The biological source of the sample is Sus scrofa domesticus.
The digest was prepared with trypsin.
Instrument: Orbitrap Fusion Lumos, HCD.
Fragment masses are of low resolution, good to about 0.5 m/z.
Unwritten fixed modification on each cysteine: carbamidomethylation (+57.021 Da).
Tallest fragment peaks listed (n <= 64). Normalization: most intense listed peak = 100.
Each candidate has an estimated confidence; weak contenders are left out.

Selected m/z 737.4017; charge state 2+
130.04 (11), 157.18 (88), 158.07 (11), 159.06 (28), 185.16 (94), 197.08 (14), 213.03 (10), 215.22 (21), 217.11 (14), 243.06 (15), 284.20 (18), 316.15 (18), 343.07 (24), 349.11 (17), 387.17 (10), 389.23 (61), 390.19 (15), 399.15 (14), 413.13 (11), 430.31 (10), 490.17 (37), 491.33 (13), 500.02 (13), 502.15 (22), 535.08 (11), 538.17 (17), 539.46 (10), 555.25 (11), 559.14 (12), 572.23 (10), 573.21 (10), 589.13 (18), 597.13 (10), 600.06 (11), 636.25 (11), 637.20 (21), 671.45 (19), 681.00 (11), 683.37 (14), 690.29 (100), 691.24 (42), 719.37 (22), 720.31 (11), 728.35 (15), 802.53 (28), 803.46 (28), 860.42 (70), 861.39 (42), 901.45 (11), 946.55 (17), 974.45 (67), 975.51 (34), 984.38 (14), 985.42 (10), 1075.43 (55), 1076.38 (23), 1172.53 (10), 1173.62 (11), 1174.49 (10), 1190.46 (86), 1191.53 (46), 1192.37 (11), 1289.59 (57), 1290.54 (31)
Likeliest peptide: AIVDTNGITVFGTR[+10.0083]
Confidence in the match: 0.99
Calculated monoisotopic mass: 1472.7863 Da | Mass error: +1.8 ppm | Intensity explained: 65% | Bond coverage: 10 of 13 | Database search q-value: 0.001 | Precursor neutral mass: 1472.789 Da
Assigned peaks: 343.07 [y(3)] | 490.17 [y(4)] | 589.13 [y(5)] | 690.29 [y(6)] | 803.46 [y(7)] | 860.42 [y(8)] | 974.45 [y(9)] | 1075.43 [y(10)] | 538.17 [y(10)++] | 1190.46 [y(11)] | 1289.59 [y(12)] | 284.20 [b(3)] | 399.15 [b(4)] | 984.38 [b(10)] | 572.23 [y(5)-NH3] | 1172.53 [y(11)-H2O] | 597.13 [b(6)-NH3] | 157.18 [a(2)] | 185.16 [y(1) or b(2)] | 728.35 [p-H2O++] | 491.33 [y(4) iso1] | 691.24 [y(6) iso1] | 861.39 [y(8) iso1] | 975.51 [y(9) iso1] | 985.42 [b(10) iso1] | 1076.38 [y(10) iso1] | 1191.53 [y(11) iso1] | 1290.54 [y(12) iso1]